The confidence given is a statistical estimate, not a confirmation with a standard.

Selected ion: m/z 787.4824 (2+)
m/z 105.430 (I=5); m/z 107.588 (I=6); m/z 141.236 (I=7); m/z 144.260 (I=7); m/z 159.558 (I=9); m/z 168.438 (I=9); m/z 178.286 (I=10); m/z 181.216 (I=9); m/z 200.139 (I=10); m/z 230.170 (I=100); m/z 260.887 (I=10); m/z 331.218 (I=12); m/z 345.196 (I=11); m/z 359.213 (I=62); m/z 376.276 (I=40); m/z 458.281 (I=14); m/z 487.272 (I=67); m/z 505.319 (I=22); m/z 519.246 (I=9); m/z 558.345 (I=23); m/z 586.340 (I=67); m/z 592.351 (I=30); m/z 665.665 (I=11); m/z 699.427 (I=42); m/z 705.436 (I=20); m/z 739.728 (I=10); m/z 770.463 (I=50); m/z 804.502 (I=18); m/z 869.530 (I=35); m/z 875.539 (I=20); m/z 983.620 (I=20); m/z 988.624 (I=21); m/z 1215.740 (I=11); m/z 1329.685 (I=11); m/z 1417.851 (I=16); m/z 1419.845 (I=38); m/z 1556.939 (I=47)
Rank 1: (tmt)-EQVLAVLSEK(tmt)
Match probability: 99%
Modifications: a TMT 6/10/11-plex tag on the N-terminus and a TMT 6/10/11-plex tag on K10
Theoretical neutral mass: 1572.9493 Da
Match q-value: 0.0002
Protein's organism: Canis lupus
Measured neutral mass: 1572.950 Da
Interpreted peaks:
intact tag: 230.17
a1: 331.22
b1: 359.21
y1: 376.28
b2: 487.27
y2: 505.32
a3: 558.35
b3: 586.34
y3: 592.35
b4: 699.43
y4: 705.44
b5: 770.46
y5: 804.50
b6: 869.53
y6: 875.54
y7: 988.62

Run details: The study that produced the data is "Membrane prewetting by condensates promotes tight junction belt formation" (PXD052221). Source organism: Canis lupus familiaris. APEX2 biotin-phenol labelling, SP3 digestion with trypsin, TMT10plex labelling, high-pH fractionation into 6 fractions, nanoLC on Orbitrap Fusion Lumos, data-dependent acquisition. Conditions of this sample: strain: MDCK-II. The protease here was trypsin. Source instrument: Orbitrap Fusion Lumos.